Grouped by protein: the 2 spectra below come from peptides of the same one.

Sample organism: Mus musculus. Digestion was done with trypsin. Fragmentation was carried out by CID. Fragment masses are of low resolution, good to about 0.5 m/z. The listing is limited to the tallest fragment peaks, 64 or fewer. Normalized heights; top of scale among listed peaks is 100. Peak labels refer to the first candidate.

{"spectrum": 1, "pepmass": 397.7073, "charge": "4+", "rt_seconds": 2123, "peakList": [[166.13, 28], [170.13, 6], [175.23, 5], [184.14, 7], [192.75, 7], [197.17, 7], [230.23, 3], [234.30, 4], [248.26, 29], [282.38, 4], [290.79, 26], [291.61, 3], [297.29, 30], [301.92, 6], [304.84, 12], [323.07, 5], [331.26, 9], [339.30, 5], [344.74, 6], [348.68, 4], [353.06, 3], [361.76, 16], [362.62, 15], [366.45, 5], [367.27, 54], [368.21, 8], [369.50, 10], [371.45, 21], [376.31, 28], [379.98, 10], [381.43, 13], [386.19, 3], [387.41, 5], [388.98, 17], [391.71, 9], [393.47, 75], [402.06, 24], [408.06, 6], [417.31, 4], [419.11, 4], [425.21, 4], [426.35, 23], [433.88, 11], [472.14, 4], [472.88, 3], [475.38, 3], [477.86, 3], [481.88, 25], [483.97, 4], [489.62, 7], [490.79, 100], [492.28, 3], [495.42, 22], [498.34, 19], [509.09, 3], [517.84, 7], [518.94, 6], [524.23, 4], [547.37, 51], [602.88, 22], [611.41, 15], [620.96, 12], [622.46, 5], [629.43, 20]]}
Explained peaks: 175.23 y1 +R; 331.26 y2 +R; 166.13 y2^2; 297.29 y4^2 +FD; 361.76 y5^2 +E; 426.35 y6^2 +E; 490.79 y7^2 +E; 547.37 y8^2 +I; 611.41 y9^2 +Q; 367.27 b1 +(tmt)-H; 495.42 b2 +Q; 248.26 b2^2; 304.84 b3^2 +I; 369.50 b4^2 +E; 433.88 b5^2 +E; 498.34 b6^2 +E; 629.43 b8^2 +FD; 339.30 a1; 393.47 precursor-H2O^4; 368.21 b1 iso1
Plausible peptides:
  (tmt)-HQIEEEFDRR (0.99)

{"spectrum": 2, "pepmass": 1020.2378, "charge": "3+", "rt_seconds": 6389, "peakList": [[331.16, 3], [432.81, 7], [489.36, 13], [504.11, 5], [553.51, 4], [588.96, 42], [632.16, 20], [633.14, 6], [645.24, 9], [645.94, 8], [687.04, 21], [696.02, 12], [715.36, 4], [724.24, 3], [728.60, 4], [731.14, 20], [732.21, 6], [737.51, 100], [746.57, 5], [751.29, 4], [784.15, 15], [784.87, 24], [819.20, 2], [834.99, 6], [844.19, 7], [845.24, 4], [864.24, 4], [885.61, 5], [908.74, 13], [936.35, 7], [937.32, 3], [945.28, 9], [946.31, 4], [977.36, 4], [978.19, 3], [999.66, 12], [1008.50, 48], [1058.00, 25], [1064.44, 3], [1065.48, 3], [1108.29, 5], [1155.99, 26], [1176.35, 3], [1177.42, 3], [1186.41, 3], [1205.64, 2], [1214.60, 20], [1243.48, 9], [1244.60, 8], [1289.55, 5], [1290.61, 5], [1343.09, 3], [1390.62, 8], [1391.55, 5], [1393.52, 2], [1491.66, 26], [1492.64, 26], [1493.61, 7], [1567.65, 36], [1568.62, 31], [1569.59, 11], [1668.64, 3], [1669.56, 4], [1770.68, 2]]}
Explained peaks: 504.11 y4; 632.16 y5 +Q; 731.14 y6 +V; 844.19 y7 +L; 945.28 y8 +T; 1186.41 y10 +QL; 1243.48 y11 +G; 1567.65 y15; 784.87 y15^2; 1668.64 y16 +T; 834.99 y16^2; 331.16 b1 +(tmt)-T; 751.29 b5; 864.24 b6 +L; 489.36 b7^2 +L; 588.96 b9^2 +QA; 1289.55 b10 +L; 645.24 b10^2; 1390.62 b11 +T; 696.02 b11^2; 1491.66 b12 +T; 908.74 b16^2; 1058.00 b19^2 +GQL; 1214.60 b22^2 +TLV; 1155.99 b21-H2O^2 or b21-NH3^2; 633.14 y5 iso1; 732.21 y6 iso1; 845.24 y7 iso1; 946.31 y8 iso1; 1244.60 y11 iso1; 1391.55 b11 iso1; 1492.64 b12 iso1; 1568.62 y15 iso1
Plausible peptides:
  (tmt)-TPPPELLQALTTPGGLGQLTLVQEEAR (0.99)

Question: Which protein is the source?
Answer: Huntingtin (Htt, P42859).